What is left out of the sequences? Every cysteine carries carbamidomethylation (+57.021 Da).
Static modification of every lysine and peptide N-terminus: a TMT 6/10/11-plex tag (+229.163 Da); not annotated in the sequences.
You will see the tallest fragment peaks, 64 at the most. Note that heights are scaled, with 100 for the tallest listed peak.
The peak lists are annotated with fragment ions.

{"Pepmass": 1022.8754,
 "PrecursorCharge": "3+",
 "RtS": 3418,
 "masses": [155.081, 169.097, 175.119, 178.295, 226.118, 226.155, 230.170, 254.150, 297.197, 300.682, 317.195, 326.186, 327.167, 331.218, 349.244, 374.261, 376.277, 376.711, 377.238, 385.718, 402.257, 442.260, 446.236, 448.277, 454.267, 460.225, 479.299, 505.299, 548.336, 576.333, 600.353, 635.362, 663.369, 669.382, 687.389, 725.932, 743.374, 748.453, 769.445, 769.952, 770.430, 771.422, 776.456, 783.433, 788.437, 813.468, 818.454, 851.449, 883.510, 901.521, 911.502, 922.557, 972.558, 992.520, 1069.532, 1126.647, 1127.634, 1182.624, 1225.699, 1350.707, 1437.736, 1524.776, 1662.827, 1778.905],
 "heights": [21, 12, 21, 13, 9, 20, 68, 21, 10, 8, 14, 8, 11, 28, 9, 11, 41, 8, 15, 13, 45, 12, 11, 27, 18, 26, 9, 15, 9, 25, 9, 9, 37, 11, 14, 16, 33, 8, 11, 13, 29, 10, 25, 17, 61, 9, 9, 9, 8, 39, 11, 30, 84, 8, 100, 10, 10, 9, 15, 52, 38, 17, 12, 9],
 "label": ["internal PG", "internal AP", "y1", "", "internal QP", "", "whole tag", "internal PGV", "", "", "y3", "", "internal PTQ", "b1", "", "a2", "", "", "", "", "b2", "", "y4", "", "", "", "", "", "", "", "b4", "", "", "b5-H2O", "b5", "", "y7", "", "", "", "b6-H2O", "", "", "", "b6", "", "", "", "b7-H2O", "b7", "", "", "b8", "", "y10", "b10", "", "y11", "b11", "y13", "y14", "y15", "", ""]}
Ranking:
- TAPTSTIAPGVVM[Oxidation]ASSPALPTQPAEEAAR (prob. 90%)
Calculated mass: 3065.5906 Da; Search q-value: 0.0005; Measured neutral mass: 3065.604 Da; Residues the ladder does not order: P3-T4, P9-G10, V12-A14, P17-A18, P20-Q22, P23-E25

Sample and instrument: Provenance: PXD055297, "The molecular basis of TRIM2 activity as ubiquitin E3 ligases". Organisms in this study: Homo sapiens and Mus musculus. Recorded for this sample: method: TMT isobaric labelling, high pH reversed-phase fractionation, nanoLC-MS/MS DDA; fraction: fraction 10. enzyme=trypsin. Acquired with HCD fragmentation.